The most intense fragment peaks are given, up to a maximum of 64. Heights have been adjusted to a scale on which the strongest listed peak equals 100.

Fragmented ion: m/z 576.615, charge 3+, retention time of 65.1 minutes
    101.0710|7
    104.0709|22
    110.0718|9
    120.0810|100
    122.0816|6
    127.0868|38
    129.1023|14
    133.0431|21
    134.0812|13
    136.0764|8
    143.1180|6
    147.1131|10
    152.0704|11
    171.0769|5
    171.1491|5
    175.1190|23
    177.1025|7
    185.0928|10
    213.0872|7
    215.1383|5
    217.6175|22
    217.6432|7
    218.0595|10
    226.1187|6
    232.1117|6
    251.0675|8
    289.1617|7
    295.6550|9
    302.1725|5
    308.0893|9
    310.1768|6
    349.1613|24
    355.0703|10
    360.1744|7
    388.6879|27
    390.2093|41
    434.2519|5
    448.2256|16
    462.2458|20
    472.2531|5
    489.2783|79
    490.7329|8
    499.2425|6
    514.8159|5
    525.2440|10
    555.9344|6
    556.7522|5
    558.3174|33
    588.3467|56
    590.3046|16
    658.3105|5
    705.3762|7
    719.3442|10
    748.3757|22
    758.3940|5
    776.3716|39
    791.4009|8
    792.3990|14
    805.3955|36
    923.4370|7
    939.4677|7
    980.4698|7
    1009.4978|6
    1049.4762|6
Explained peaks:
175.1190: y1
289.1617: y2
390.2093: y3
489.2783: y4
588.3467: y5
748.3757: y6
805.3955: y7
1009.4978: y9
349.1613: b3
462.2458: b4
590.3046: b5
295.6550: b5^2
719.3442: b6
360.1744: b6^2
776.3716: b7
388.6879: b7^2
923.4370: b8
490.7329: b9^2
472.2531: y4-NH3
127.0868: a2
434.2519: a4
218.0595: int GC(+57.02)
101.0710: Imm-Q
110.0718: Imm-H
120.0810: Imm-F
133.0431: Imm-C(cam)
Best candidate: PGH(+57.02)LQEGFGC(+57.02)VVTNR
Match confidence: 0.55
Alternative assignments: (+57.02)-PGHLQEGFGC(+57.02)VVTNR (confidence 0.20)
The peaks do not settle the modification site.
Measured neutral mass: 1726.823 Da

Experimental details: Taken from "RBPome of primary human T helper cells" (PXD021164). The origin of the sample is Homo sapiens. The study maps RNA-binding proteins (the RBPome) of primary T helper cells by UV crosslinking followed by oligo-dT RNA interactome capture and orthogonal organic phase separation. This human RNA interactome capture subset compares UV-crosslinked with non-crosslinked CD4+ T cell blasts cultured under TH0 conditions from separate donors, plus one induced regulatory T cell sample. Sample details: material: CD4+ T helper cells (TH0 culture); treatment: UV crosslinking; extract: oligo-dT RNA interactome capture eluate, RNase treated. Protein digestion was performed with trypsin. Peptides were fragmented with HCD and the spectra were recorded on Q Exactive HF.